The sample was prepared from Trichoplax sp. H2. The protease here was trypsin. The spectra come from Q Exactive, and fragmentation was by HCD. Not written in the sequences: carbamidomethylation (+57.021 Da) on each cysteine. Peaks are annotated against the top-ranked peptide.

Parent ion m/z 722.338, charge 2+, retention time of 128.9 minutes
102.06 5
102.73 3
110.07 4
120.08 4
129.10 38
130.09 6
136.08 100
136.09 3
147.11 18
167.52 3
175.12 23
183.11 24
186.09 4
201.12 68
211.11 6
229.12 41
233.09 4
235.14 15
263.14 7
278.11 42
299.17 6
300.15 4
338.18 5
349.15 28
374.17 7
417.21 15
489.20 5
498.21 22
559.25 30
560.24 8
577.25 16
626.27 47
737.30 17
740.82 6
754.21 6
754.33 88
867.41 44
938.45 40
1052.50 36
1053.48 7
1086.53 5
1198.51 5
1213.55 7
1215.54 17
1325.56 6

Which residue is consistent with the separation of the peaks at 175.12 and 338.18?
Gap 163.06: tyrosine (Y), residue mass 163.06.

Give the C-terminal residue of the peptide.
Arginine (R)

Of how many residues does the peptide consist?
The peptide has 11 residues.

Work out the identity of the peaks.
102.06 (a1); 136.08 (immonium Y); 175.12 (y1); 186.09 (internal NA); 201.12 (a2); 211.11 (b2-18); 229.12 (b2); 235.14 (internal VY-28); 263.14 (internal VY); 278.11 (internal YN); 299.17 (internal NAI); 338.18 (y2); 349.15 (internal YNA); 374.17 (b3-18); 489.20 (b4-17); 498.21 (y3); 559.25 (b5-18); 577.25 (b5); 626.27 (y4); 737.30 (y5-17); 754.33 (y5); 867.41 (y6); 938.45 (y7); 1052.50 (y8); 1198.51 (y9-17); 1215.54 (y9)

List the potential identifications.
1. EVYNAIQQCYR - 0.99